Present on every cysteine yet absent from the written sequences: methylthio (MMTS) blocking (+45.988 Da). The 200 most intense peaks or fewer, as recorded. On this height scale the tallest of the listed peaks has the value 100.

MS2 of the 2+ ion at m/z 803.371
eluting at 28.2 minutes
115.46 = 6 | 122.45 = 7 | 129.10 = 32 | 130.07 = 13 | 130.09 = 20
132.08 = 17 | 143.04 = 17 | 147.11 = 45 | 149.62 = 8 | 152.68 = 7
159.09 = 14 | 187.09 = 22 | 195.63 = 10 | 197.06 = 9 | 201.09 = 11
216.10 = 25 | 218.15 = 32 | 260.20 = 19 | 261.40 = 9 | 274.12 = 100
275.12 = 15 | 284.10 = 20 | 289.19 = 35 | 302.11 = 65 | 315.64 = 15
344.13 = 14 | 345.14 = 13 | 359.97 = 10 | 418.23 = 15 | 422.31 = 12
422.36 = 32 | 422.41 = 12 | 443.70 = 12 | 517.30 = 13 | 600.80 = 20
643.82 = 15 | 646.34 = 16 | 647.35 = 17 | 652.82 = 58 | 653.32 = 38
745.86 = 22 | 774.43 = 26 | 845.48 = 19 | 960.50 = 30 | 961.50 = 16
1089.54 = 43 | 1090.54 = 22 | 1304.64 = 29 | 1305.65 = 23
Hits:
  DWSQEDAKEVEAAK [99%]
Modified residues: none
Elemental formula: C68H104N18O27
Protein: Succinate--CoA ligase [ADP-forming] subunit beta, mitochondrial (LOC103507361, A0A1S3CXT8)
Residues: 274-287
Annotation:
147.11: y1 +K
218.15: y2 +A
289.19: y3 +A
418.23: y4 +E
517.30: y5 +V
646.34: y6 +E
774.43: y7 +K
845.48: y8 +A
960.50: y9 +D
1089.54: y10 +E
1304.64: y12 +SQ
652.82: y12^2+
745.86: y13^2+ +W
302.11: b2 +DW
129.10: y1-18
130.09: y1-17
600.80: y11-17^2+
643.82: y12-18^2+
284.10: b2-18
274.12: a2
201.09: int. EA
216.10: int. SQ
345.14: int. SQE
159.09: immonium W
275.12: a2 M+1
653.32: y12^2+ M+1
961.50: y9 M+1
1090.54: y10 M+1
1305.65: y12 M+1

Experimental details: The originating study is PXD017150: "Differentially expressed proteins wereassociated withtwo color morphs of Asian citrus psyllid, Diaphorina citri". Taxon: Diaphorina citri. The peptides result from digestion with trypsin. Which instrument? Q Exactive.